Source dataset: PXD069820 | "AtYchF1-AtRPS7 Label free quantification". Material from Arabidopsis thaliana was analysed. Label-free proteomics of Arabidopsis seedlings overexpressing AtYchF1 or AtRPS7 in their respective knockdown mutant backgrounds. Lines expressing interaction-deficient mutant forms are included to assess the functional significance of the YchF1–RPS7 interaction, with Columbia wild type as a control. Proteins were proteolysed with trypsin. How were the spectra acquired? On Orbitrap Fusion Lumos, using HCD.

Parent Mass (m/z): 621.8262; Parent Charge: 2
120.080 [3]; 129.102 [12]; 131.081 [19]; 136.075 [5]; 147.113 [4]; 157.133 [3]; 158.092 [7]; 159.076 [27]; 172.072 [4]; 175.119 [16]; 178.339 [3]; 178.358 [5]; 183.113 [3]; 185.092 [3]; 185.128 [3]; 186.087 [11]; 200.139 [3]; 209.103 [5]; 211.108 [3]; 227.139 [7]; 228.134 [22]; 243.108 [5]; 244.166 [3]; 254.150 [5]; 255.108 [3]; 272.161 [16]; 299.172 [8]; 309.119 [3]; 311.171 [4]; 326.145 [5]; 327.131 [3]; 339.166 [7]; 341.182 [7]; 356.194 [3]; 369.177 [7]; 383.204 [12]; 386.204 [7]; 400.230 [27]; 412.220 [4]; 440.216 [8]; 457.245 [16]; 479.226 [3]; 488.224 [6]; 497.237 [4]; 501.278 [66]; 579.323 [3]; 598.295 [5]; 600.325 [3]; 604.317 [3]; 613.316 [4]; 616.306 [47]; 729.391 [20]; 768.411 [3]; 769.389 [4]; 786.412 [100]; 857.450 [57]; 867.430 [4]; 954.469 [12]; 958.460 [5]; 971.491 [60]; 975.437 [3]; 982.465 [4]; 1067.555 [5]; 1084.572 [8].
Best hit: SALNAGLDTPQR
Probability correct: 99%
Modified residues: none
Chemical formula: C51H87N17O19
Intensity explained: 83%
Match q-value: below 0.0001
Neutral mass: 1241.638 Da
What each peak is: y1 at 175.119, y3 at 400.230, y4 at 501.278, y5 at 616.306, y6 at 729.391, y7 at 786.412, y8 at 857.450, y9 at 971.491, y10 at 1084.572, b2 at 159.076, b3 at 272.161, b4 at 386.204, b5 at 457.245, y1-NH3 at 158.092, y3-NH3 at 383.204, y5-H2O at 598.295, y6-H2O++ at 356.194, y7-NH3 at 769.389, y9-NH3 at 954.469, y10-NH3 at 1067.555, b3-H2O at 254.150, b4-NH3 at 369.177, b5-NH3 at 440.216, b6-NH3 at 497.237, a2 at 131.081, a3 at 244.166, p-NH3++ at 613.316, int AL-CO at 157.133, int AL at 185.128, int NA at 186.087, int LN-CO at 200.139, int LN at 228.134, int NAG at 243.108, int ALN at 299.172